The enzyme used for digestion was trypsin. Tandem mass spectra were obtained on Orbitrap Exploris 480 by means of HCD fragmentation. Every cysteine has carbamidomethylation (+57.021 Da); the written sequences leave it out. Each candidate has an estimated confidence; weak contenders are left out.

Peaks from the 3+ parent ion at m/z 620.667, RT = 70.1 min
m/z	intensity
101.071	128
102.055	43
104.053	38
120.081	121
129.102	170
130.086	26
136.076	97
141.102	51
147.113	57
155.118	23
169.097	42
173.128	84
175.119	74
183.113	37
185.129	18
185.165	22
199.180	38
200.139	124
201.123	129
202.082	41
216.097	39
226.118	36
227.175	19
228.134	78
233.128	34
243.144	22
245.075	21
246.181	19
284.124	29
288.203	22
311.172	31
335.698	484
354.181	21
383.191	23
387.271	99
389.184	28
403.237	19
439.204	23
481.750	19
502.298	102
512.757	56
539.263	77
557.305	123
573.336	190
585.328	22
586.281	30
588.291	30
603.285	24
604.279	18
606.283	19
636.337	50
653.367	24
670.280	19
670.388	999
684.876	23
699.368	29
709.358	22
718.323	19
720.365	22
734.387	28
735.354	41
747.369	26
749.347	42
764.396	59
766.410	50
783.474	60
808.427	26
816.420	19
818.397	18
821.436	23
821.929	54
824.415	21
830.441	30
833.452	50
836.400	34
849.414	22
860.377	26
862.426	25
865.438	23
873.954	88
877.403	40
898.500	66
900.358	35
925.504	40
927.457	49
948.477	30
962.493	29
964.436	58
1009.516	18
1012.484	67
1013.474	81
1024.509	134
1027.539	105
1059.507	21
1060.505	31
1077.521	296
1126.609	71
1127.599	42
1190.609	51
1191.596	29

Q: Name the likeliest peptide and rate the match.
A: LSQYNKVEDIPADVLR 99%

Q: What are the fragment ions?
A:
y6	670.388
y6²⁺	335.698
b9	1077.521
y5	573.336
b2	201.123
immonium Q	101.071
y9	1027.539
y4	502.298
y3	387.271
immonium Y	136.076
y15²⁺	873.954
a2	173.128
b9²⁺	539.263
y1	175.119
y10	1126.609
y8	898.500
y7	783.474
y14-NH3²⁺	821.929
internal-PA-CO	141.102
b10	1190.609
b7	833.452
y13²⁺	766.410
immonium E	102.055
internal-PA	169.097
internal-SQ	216.097
b2-H2O	183.113
b3-H2O	311.172
y14²⁺	830.441
b8	962.493
internal-PAD	284.124
b6	734.387
y6-NH3	653.367
y14-H2O²⁺	821.436
y15-NH3²⁺	865.438
y12²⁺	684.876
internal-PADV	383.191
internal-NK	243.144
y2	288.203
b9-H2O	1059.507
internal-ED	245.075
b8²⁺	481.750
b7-NH3	816.420
b5	606.283
Looks chimeric with: MKVDNFTPYQFNEVK (3+, m/z 620.64): y1 147.113, y2 246.181, y5 636.337, b6 735.354, y6 764.396, b7 836.400, y7 927.457, y8 1024.509